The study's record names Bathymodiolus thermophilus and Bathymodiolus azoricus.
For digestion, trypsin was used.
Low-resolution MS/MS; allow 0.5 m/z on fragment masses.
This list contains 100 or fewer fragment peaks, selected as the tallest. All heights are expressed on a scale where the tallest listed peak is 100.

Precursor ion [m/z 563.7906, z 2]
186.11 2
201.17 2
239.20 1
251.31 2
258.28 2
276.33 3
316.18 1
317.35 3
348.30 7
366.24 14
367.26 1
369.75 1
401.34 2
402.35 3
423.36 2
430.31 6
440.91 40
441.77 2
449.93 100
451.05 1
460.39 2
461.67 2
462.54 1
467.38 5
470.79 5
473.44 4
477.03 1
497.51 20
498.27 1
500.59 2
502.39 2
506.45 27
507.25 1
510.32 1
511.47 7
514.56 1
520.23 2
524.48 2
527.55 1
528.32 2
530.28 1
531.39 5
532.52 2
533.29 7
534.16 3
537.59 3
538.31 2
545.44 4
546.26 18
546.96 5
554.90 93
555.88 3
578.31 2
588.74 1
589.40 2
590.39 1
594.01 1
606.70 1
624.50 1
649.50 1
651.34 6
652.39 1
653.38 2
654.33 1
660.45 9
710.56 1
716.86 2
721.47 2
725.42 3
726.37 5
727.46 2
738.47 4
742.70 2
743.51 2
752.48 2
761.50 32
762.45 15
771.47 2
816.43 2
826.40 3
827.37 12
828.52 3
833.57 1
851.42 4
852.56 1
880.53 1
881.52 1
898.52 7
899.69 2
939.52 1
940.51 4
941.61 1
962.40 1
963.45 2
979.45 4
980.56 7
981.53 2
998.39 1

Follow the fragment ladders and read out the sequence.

Precursor m/z = 563.7906, charge = 2+, neutral mass = 1125.567 Da.

The y-ion series, read from the C-terminus, with a start of 19.018 (water plus a proton):
y2 276.33: +257.31 = a gap consistent with A + W, or E + K/Q, or R + T
y4 460.39: +184.06 = a gap consistent with A + L/I, or P + S
y5 531.39: +71.00 = A
y6 660.45: +129.06 = E
y7 761.50: +101.05 = T
y8 898.52: +137.02 = H
From the final y ion to the full peptide (MH+): 228.05 = a gap consistent with D + L/I, or E + V, or M + P, or N + N

b ions in order from the N-terminus, measured from a proton (1.007):
b(n) 366.24: +365.23 = a stretch that the mass alone does not identify
b(n) 467.38: +101.14 = T
b(n) 738.47: +271.09 = a gap consistent with D + R
b(n) 851.42: +112.95 = L/I
b(n) 980.56: +129.14 = E
Whole peptide (MH+, less water) minus the last b ion: 128.00 = K/Q

The complement of y 460.39 lies 71.28 from b 738.47: A

Together the steps give <228.05>HTEAALE(K/Q), with each open stretch written as its mass. I and L are not distinguished.

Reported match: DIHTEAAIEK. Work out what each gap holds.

DI accounts for the 228.05 gap (calc. 228.111).
The peptide's calculated mass is 1125.567 Da.

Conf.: 99%
Labelled peaks: y2 (276.33) | y4 (460.39) | y5 (531.39) | y6 (660.45) | y7 (761.50) | y8 (898.52) | y8^2 (449.93) | y9^2 (506.45) | b3 (366.24) | b4 (467.38) | b7 (738.47) | b8 (851.42) | b9 (980.56) | y2-H2O (258.28) | y8-H2O^2 (440.91) | y9-H2O^2 (497.51) | b3-H2O (348.30) | parent-H2O^2 (554.90) | b3 iso1 (367.26) | y5 iso1 (532.52) | y7 iso1 (762.45) | b8 iso1 (852.56) | y8 iso1 (899.69) | b9 iso1 (981.53)